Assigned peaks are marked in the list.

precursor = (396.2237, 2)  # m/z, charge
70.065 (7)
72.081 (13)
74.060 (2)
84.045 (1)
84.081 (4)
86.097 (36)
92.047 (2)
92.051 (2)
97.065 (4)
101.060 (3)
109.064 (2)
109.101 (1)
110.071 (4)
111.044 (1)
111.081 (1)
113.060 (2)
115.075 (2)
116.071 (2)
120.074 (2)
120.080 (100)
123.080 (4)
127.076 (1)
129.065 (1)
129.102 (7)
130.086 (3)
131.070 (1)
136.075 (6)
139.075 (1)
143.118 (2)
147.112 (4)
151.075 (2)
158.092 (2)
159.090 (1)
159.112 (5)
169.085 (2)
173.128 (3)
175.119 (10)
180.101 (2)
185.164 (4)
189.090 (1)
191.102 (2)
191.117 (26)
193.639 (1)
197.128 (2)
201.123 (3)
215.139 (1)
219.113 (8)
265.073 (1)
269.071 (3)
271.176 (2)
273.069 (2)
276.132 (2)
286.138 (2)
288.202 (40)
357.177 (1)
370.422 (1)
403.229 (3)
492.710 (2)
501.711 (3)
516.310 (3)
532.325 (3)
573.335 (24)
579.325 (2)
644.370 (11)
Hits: not identified

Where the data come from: Seawater sequentially filtered (10, 3, 0.2 µm); 0.2 µm filter proteins extracted, TCA precipitated, SDS-PAGE separated into 20 gel slices, in-gel trypsin digestion; label-free LC-MS/MS on Q Exactive. The sample: organism: bacterioplankton community (unclassified bacteria); material: seawater, 0.2-3 µm filter fraction (free-living bacteria); setting: coastal North Sea, 1 m depth, spring phytoplankton bloom; time: sampling day 7; time of day: 9 pm (late); fraction: gel slice 19. Digestion of the proteins employed trypsin. Data were collected with HCD fragmentation on Q Exactive.